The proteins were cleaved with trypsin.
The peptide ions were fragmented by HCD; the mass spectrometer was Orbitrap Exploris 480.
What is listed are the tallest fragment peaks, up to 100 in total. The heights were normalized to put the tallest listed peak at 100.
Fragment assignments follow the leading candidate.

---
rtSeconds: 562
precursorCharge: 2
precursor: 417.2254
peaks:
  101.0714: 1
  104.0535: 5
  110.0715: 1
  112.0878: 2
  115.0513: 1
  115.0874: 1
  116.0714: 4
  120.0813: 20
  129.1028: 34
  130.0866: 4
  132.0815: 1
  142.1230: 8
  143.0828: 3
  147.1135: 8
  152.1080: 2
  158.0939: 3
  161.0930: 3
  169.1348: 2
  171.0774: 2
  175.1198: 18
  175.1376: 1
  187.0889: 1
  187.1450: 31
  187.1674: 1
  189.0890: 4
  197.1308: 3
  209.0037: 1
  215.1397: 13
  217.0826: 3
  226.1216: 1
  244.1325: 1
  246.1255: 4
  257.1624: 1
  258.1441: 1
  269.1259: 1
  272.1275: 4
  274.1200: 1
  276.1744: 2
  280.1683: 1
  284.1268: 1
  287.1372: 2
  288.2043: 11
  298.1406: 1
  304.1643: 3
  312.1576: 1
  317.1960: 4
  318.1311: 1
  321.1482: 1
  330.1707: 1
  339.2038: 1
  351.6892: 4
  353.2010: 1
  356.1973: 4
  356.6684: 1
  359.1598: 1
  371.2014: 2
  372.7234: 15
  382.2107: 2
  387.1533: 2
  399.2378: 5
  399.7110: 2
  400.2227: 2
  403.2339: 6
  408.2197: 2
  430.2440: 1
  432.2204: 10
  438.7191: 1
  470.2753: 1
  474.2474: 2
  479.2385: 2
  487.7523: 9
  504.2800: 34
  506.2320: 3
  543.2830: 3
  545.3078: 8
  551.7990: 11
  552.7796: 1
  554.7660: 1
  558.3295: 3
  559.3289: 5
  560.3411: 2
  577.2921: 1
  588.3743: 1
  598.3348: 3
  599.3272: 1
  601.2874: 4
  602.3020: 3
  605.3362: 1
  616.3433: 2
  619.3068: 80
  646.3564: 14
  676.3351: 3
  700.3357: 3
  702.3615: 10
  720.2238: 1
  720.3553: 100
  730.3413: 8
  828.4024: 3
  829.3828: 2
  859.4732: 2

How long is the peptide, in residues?
The peptide has 7 residues.

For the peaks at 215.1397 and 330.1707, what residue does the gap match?
That is a gap of 115.0310, so it matches aspartate (D) (residue mass 115.0269).

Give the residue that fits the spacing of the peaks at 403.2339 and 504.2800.
The residue mass of threonine (T) is 101.0477, which matches the gap of 101.0461.

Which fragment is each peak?
175.1198 y1 +R; 304.1643 y2 +E; 403.2339 y3 +V; 504.2800 y4 +T; 619.3068 y5 +D; 720.3553 y6 +T; 215.1397 b2 +IT; 330.1707 b3 +D; 158.0939 y1-NH3; 287.1372 y2-NH3; 244.1325 y4-NH3++; 197.1308 b2-H2O; 312.1576 b3-H2O; 187.1450 a2; 408.2197 prec-H2O++; 189.0890 internal-TD-CO; 217.0826 internal-TD; 318.1311 internal-TDT; 112.0878 imm(R-NH3)

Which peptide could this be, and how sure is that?
ITDTVER
Confidence: very high

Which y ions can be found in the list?
y1, y2, y3, y4, y5 and y6.

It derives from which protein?
GTPase Der (der, Q725L9, Nitratidesulfovibrio vulgaris), residues 290 to 296.

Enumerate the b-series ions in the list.
b2 and b3.